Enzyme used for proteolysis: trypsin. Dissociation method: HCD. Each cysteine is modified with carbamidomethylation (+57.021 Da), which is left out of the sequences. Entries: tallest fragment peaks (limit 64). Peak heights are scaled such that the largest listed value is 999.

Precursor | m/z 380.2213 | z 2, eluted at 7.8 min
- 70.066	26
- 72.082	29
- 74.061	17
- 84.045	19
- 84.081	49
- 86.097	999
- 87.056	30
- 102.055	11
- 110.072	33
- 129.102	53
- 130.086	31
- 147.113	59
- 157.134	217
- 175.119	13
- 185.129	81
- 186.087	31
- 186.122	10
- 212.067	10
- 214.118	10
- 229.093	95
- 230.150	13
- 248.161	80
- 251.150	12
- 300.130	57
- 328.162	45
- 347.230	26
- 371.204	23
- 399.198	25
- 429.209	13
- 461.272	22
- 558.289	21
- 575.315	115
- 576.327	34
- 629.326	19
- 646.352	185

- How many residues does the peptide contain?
  Its length is 7 residues.

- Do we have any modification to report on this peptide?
  None to report.

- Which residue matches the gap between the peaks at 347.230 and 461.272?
  The gap is 114.042, which matches asparagine (N), residue mass 114.043.

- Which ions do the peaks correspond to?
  {"147.113": "y1 +K", "248.161": "y2 +T", "347.230": "y3 +V", "461.272": "y4 +N", "575.315": "y5 +N", "646.352": "y6 +A", "185.129": "b2 +LA", "129.102": "y1-18", "130.086": "y1-17", "230.150": "y2-18", "558.289": "y5-17", "629.326": "y6-17", "157.134": "a2", "186.087": "int. AN", "214.118": "int. NV", "229.093": "int. NN", "300.130": "int. ANN", "328.162": "int. NNV", "399.198": "int. ANNV", "429.209": "int. NNVT", "72.082": "Imm-V", "74.061": "Imm-T", "84.081": "Imm-K-17", "86.097": "Imm-L/I", "87.056": "Imm-N"}

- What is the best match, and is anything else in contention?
  LANNVTK 0.99